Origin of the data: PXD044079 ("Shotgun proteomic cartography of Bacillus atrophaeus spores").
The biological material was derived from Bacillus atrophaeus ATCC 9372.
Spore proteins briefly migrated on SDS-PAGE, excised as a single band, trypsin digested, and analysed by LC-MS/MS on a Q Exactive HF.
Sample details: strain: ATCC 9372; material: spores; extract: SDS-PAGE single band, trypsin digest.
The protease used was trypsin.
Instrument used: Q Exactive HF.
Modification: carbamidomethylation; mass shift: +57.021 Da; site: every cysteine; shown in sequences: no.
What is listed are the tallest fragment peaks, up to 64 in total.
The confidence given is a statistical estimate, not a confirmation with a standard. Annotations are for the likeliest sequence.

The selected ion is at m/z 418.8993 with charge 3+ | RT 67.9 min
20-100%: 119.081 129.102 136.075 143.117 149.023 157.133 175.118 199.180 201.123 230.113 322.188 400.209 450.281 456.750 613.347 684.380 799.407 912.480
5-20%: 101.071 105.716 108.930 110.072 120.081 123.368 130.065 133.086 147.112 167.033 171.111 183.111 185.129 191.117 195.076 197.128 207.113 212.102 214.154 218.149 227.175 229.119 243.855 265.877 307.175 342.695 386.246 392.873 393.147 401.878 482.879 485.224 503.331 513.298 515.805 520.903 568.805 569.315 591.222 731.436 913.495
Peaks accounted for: 175.118 [y(1)]; 322.188 [y(2)]; 450.281 [y(3)]; 613.347 [y(4)]; 307.175 [y(4)^2]; 684.380 [y(5)]; 342.695 [y(5)^2]; 799.407 [y(6)]; 400.209 [y(6)^2]; 456.750 [y(7)^2]; 513.298 [y(8)^2]; 230.113 [b(2)]; 568.805 [y(9)-NH3^2]; 212.102 [b(2)-H2O]; 199.180 [II-CO internal]; 201.123 [ID-CO internal]; 227.175 [II internal]; 229.119 [ID internal]; 101.071 [imm(Q)]; 120.081 [imm(F)]; 136.075 [imm(Y)]
Sequences that fit:
1) TQIIDAYKFR, probability 99%
Mods: none
Chemical formula: C58H91N15O16
Monoisotopic mass: 1253.6768 Da
Mass error: -0.6 ppm
Explained intensity: 49%
From protein: NAD(P)H-flavin oxidoreductase (BATR1942_01490, A0ABM5LTT6)
Location: 6-15
Protein's organism: Bacillus atrophaeus
Neutral mass: 1253.676 Da